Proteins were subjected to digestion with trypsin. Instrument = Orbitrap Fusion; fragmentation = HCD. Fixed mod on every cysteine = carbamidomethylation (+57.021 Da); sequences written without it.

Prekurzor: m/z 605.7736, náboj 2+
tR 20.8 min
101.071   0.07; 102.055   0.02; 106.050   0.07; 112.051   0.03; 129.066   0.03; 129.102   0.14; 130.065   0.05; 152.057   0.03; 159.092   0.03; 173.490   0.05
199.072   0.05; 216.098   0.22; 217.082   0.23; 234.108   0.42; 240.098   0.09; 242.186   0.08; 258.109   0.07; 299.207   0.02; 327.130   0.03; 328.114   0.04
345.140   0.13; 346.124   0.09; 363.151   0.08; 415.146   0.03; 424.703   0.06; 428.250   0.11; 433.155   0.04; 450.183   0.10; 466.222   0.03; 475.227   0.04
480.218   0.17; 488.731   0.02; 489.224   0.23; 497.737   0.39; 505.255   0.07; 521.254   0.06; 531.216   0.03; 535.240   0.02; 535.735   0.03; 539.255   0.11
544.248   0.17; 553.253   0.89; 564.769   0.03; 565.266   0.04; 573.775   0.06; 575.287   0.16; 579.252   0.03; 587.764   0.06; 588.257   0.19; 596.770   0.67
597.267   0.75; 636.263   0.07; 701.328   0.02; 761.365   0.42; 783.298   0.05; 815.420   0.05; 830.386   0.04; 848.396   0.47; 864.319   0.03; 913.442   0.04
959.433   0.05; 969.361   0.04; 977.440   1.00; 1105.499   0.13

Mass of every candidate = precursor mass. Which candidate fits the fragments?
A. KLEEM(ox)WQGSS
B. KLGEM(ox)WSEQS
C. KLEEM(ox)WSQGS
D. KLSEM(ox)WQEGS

B; KLGEM(ox)WSEQS. b and y ions matched: 5 for A, 18 for B, 5 for C and 5 for D.

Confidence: 99%
Assignments: 101.07 is imm(Q), 102.06 is imm(E), 106.05 is y1, 159.09 is imm(W), 216.10 is y2-H2O, 217.08 is y2-NH3, 234.11 is y2, 240.10 is internal EQ-H2O, 242.19 is b2, 258.11 is internal EQ, 299.21 is b3, 345.14 is y3-H2O, 346.12 is y3-NH3, 363.15 is y3, 424.70 is b7^2, 428.25 is b4, 433.16 is y4-NH3, 450.18 is y4, 480.22 is b8-H2O^2, 489.22 is b8^2, 544.25 is b9-H2O^2, 553.25 is b9^2, 573.78 is p-CH4SO^2, 575.29 is b5, 596.77 is p-H2O^2, 597.27 is p-NH3^2, 636.26 is y5, 761.37 is b6, 783.30 is y6, 830.39 is b7-H2O, 848.40 is b7, 913.44 is b8-CH4SO, 959.43 is b8-H2O, 969.36 is y8, 977.44 is b8, 1105.50 is b9